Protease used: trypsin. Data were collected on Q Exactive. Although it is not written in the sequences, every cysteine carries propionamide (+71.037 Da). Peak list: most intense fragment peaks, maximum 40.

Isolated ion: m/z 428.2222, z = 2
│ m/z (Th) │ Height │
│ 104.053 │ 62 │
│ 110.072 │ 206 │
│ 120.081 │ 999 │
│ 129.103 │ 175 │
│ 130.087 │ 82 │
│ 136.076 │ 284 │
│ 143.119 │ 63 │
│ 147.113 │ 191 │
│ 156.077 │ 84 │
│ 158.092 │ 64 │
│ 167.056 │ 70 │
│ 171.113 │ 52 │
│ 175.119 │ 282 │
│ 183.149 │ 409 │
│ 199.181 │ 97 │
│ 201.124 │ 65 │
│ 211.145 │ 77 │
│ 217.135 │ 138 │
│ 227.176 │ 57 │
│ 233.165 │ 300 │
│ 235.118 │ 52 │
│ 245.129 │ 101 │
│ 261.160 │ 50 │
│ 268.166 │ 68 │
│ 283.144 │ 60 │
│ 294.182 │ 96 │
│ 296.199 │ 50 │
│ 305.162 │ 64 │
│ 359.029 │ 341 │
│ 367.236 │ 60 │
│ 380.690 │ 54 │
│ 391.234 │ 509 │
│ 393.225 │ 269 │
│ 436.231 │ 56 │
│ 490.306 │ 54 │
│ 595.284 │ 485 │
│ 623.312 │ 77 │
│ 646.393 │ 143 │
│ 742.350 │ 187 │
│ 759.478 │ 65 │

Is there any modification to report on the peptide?
No, none.

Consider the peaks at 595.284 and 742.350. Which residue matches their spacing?
That is a gap of 147.066, so it matches phenylalanine (F) (residue mass 147.068).

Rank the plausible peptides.
LFSDAFR 95%

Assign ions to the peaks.
imm(F)	120.08
y1-17	158.09
y1	175.12
a2	233.17
b2	261.16
y2-17	305.16
y3	393.23
y5	595.28
y6	742.35

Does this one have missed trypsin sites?
None were missed.

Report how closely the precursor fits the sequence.
Calculation gives m/z 428.2216, hence an error of +1.4 ppm.

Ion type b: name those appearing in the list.
b2.